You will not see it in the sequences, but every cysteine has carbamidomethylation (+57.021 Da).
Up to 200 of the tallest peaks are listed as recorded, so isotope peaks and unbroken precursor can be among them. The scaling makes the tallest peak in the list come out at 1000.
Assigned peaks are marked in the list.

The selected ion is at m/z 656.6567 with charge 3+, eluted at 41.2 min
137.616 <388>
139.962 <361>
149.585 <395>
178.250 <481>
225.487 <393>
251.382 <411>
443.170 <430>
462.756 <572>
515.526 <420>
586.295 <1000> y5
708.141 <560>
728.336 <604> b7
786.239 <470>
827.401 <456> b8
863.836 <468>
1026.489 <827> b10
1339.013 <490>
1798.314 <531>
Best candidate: AALGHDYVAQVEQHSSQK
Reliability: possible
Neutral mass: 1966.948 Da

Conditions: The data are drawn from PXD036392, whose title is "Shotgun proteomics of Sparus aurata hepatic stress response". Sample species: Sparus aurata. Recorded for this sample: material: liver; trial: overcrowding; time: 54 days. Proteins were proteolysed with trypsin. The spectra were recorded on Q Exactive.